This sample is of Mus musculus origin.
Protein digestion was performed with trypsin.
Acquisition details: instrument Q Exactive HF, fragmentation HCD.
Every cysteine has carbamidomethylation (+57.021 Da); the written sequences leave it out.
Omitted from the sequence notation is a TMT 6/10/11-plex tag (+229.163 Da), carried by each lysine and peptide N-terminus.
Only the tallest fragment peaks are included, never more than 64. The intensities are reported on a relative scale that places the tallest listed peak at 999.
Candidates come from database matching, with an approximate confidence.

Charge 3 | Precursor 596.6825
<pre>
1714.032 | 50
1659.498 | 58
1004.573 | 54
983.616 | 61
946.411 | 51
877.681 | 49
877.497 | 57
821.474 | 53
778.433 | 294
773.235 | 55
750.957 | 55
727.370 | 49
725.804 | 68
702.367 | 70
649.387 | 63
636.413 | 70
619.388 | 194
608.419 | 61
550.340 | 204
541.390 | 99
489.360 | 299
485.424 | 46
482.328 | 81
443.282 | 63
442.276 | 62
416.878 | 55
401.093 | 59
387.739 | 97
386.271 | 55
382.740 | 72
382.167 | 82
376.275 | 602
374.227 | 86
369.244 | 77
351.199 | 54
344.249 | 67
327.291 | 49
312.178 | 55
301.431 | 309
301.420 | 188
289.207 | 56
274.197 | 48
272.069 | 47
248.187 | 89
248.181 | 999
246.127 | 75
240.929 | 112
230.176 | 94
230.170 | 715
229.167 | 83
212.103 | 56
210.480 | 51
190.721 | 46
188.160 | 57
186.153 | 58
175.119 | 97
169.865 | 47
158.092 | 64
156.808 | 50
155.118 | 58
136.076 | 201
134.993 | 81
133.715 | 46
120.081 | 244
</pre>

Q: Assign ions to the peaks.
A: 376.275 [y1+ +K], 489.360 [y2+ +L], 649.387 [y3+ +C], 778.433 [y4+ +E], 877.497 [y5+ +V], 386.271 [b1+ +R], 636.413 [b3+ +IH], 382.740 [b4++ +Q], 482.328 [b2-NH3+], 619.388 [b3-NH3+], 374.227 [b4-NH3++], 608.419 [a3+], 120.081 [Imm-F], 230.170 [cleaved tag]

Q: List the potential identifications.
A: {"RIHQFVECLK": "99%"}